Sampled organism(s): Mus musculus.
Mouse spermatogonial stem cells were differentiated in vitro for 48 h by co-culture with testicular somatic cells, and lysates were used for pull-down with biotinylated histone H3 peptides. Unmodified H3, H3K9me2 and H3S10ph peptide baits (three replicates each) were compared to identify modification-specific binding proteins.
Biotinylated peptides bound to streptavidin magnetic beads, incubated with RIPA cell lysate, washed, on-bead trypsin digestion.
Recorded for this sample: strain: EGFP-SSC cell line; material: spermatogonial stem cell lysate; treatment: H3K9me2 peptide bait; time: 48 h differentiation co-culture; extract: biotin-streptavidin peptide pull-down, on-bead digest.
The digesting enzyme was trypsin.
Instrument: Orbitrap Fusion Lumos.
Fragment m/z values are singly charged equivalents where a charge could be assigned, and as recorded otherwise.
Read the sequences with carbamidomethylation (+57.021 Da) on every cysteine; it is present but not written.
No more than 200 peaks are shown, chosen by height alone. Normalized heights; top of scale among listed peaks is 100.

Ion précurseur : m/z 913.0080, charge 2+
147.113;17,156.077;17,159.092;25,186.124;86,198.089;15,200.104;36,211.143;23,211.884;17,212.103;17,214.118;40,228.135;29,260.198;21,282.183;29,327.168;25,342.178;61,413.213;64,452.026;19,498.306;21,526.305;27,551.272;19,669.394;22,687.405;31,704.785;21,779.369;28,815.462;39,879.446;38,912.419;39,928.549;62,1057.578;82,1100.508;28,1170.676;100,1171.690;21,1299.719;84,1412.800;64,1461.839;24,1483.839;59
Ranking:
1) NVQALEIELQS[+27.9949]QLALK | 85%
Formula: C80H137N21O27
Mass error: +1.2 ppm
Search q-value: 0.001
From protein: Keratin, type I cytoskeletal 10 (KRT10, P13645)
Location: 371-386
Protein's organism: Homo sapiens
Precursor neutral mass: 1824.001 Da
Order not fixed by the main ion series: N1-V2, I7-E8, S11-A14
Peak labels:
147.113,y1 +K
260.198,y2 +L
687.405,y6
815.462,y7 +Q
928.549,y8 +L
1170.676,y10 +IE
1299.719,y11 +E
1412.800,y12 +L
1483.839,y13 +A
214.118,b2 +NV
342.178,b3 +Q
413.213,b4 +A
526.305,b5 +L
669.394,y6-H2O
186.124,a2
498.306,a5
200.104,internal QA
228.135,internal VQ